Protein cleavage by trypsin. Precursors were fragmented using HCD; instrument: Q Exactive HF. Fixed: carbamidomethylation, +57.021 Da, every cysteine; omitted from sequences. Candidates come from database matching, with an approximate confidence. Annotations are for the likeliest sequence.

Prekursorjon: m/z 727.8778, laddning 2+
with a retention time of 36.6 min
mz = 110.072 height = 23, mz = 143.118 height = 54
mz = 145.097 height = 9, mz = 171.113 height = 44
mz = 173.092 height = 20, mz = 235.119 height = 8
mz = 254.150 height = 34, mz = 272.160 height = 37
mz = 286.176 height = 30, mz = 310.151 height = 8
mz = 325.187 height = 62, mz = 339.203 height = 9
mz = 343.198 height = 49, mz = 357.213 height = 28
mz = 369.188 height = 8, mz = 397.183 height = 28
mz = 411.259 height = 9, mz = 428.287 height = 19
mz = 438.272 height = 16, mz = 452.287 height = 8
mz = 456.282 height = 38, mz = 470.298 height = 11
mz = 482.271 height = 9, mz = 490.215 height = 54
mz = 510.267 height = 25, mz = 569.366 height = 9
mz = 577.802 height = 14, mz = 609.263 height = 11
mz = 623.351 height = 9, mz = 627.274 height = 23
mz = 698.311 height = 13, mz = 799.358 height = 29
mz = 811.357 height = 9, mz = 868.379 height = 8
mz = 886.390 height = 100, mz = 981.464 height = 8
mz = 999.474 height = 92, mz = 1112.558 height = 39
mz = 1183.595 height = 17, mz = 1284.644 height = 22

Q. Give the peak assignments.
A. 490.215 -> y5+, 627.274 -> y6+ +H, 698.311 -> y7+ +A, 799.358 -> y8+ +T, 886.390 -> y9+ +S, 999.474 -> y10+ +L, 1112.558 -> y11+ +L, 1183.595 -> y12+ +A, 1284.644 -> y13+ +T, 171.113 -> b2+ +AV, 272.160 -> b3+ +T, 343.198 -> b4+ +A, 456.282 -> b5+ +L, 569.366 -> b6+ +L, 609.263 -> y6-H2O+, 868.379 -> y9-H2O+, 981.464 -> y10-H2O+, 254.150 -> b3-H2O+, 325.187 -> b4-H2O+, 438.272 -> b5-H2O+, 143.118 -> a2+, 428.287 -> a5+, 145.097 -> internal TA-CO, 173.092 -> internal TA, 235.119 -> internal HP, 286.176 -> internal TAL, 310.151 -> internal TAH, 397.183 -> internal STAH, 110.072 -> immonium H

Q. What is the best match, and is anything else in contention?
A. AVTALLSTAHPTSEG
Assignment confidence: very strong, 99%

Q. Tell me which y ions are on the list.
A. y5, y6, y7, y8, y9, y10, y11, y12 and y13.

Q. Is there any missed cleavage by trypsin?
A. Count: 0.